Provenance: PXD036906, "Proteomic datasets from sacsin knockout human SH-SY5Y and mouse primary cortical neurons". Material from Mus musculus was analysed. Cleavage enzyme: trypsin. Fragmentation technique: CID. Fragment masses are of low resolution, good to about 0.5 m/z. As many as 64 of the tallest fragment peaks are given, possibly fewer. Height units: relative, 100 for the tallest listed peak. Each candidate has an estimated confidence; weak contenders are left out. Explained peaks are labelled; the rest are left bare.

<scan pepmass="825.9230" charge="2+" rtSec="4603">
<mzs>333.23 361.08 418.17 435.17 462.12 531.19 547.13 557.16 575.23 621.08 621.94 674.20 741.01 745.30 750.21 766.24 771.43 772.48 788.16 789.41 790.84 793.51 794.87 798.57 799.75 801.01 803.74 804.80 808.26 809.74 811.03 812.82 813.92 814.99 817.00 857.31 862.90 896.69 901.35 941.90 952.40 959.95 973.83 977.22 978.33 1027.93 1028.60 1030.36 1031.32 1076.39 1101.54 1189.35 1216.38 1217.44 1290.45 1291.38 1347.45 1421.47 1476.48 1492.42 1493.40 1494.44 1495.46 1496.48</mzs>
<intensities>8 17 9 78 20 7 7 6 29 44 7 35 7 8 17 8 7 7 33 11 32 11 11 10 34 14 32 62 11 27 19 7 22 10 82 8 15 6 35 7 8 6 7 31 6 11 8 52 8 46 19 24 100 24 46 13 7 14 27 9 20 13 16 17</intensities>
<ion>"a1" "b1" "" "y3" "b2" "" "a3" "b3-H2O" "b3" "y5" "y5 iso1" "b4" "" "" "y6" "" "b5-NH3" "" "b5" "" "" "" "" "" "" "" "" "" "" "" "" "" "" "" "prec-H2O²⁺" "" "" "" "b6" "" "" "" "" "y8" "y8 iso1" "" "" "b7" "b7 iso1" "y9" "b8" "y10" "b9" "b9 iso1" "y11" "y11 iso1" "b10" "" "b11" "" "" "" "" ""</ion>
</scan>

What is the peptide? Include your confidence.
{"[TMT6plex]-MTIVNLEADMER": 0.99}

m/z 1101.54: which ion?
The ion at m/z 1101.54 is b8, corresponding to the first 8 residues (MTIVNLEA), charge 1+.

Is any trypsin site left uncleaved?
No missed sites.

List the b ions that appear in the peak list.
b1, b2, b3, b4, b5, b6, b7, b8, b9, b10 and b11.